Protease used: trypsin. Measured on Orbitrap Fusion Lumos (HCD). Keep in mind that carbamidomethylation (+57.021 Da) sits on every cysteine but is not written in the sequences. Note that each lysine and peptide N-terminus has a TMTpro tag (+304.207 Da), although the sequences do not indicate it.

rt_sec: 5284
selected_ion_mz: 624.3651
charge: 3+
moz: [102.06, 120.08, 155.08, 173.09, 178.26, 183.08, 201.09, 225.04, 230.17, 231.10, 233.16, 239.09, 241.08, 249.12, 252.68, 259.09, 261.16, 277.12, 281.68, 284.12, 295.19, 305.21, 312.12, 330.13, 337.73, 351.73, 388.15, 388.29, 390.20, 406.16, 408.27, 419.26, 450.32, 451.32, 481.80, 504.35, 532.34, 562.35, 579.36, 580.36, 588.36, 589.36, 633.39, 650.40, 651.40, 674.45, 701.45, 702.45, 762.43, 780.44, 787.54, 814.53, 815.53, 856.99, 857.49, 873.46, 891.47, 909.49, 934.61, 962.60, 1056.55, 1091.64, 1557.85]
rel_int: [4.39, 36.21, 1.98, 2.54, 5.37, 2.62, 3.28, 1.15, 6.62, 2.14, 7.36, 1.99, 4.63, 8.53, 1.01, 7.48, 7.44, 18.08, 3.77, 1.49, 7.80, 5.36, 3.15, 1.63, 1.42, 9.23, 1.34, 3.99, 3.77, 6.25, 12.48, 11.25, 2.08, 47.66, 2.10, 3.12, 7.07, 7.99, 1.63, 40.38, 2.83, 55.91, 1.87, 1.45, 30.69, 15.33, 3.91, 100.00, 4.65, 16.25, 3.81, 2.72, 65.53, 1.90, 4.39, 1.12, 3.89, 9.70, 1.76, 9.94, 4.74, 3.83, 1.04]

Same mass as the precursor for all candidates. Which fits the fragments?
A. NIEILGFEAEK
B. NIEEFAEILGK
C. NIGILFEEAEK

C fits best. The matched b and y ions number 7 for A, 4 for B and 13 for C.

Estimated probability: 99%
Explained peaks: imm(E) 102.06; imm(F) 120.08; internal-EA-28 173.09; internal-EA-18 183.08; internal-EA 201.09; internal-EE-28 231.10; internal-LF-28 233.16; internal-EE-18 241.08; internal-FE-28 249.12; internal-EE 259.09; internal-LF 261.16; internal-FE 277.12; y2-18^2+ 281.68; cleaved tag 305.21; internal-EEA-18 312.12; internal-EEA 330.13; internal-FEE-18 388.15; internal-LFE 390.20; internal-FEE 406.16; b1 419.26; y1 451.32; a2 504.35; b2 532.34; y2-18 562.35; y2 580.36; b3 589.36; y3-18 633.39; y3 651.40; a4 674.45; b4 702.45; y4-18 762.43; y4 780.44; a5 787.54; b5 815.53; y5-18 891.47; y5 909.49; a6 934.61; b6 962.60; y6 1056.55; b7 1091.64